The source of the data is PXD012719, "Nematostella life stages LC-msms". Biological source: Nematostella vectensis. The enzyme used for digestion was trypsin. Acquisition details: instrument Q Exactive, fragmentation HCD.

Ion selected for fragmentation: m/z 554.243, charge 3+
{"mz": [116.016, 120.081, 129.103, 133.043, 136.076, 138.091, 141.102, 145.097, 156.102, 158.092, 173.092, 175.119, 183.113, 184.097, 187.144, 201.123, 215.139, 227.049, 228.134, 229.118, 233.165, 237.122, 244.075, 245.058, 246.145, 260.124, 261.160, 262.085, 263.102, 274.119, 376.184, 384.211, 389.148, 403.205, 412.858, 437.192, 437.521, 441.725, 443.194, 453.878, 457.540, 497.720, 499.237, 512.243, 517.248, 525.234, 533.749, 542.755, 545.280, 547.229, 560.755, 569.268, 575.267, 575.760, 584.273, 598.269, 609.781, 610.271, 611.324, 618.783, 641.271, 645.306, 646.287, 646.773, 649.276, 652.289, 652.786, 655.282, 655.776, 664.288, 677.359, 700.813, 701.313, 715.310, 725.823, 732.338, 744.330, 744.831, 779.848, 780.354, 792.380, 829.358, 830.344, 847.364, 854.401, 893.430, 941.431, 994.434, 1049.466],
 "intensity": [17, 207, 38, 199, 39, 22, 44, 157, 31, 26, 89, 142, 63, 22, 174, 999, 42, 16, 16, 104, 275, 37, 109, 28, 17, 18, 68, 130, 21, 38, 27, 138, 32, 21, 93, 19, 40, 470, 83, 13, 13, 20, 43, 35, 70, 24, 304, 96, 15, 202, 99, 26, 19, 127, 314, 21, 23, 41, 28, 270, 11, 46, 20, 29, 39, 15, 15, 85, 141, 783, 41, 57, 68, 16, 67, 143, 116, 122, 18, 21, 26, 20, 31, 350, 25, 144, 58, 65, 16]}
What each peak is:
175.119 → y1 +R
547.229 → y4 +PC[Carbamidomethyl]D
274.119 → y4++
652.786 → y10++
701.313 → y11++ +P
744.831 → y12++ +S
780.354 → y13++ +A
173.092 → b2 +TA
260.124 → b3 +S
158.092 → y1-NH3
145.097 → a2
133.043 → Imm-C(cam)
Proposed peptide: TASPIREN[Deamidated]EDPC[Carbamidomethyl]DR - 45%; else TASPIRENEDPC[Carbamidomethyl]DR at M+1 - 5%; else anything else - 50%
The 1 Da shift has two readings: isotope or deamidation.
Precursor neutral mass: 1659.707 Da